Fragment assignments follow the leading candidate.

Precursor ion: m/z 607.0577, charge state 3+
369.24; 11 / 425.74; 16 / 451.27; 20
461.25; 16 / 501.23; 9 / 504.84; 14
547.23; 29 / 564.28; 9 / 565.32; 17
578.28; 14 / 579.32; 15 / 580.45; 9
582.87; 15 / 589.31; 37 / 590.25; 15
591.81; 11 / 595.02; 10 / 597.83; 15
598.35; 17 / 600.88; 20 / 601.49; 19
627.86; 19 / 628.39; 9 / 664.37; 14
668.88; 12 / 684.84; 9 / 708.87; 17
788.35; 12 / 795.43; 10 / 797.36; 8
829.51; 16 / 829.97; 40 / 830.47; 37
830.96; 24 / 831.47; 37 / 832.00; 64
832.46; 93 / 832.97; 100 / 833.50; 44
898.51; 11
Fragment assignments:
m/z 369.24: b_1^2
m/z 451.27: y_1
m/z 504.84: b_4^2
m/z 565.32: y_2
m/z 578.28: b_5^2
m/z 627.86: b_6^2
m/z 664.37: y_3
m/z 684.84: b_7^2
m/z 898.51: y_5
ID: [+304.2071]-K[+304.2071]IASFVNK[+304.2071] [0.99]
Modifications: a TMTpro tag on the N-terminus, a TMTpro tag on K1 and a TMTpro tag on K8
Theoretical neutral mass: 1818.1549 Da
Share of listed intensity explained: 14%
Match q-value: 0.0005
Organism: Homo sapiens
Measured neutral mass: 1818.151 Da

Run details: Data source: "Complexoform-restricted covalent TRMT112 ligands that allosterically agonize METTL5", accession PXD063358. The sample was taken from Homo sapiens. The sample: strain: Ramos; material: cells; extract: streptavidin enrichment of probe-labelled proteins (protein-directed ABPP); method: TMT multiplex, MS3, Orbitrap; multiplexed conditions: DMSO or competitors FWG-1A, FWG-1B, FWG-2A, FWG-2B (50 µM, 3 h) followed by alkyne probes FWG-3A, FWG-3B, FWG-4A, FWG-4B (10 µM, 1 h); fraction: 01. Protease for the digest: trypsin. The peptide ions were fragmented by CID. Fragment m/z values are accurate only to about 0.5.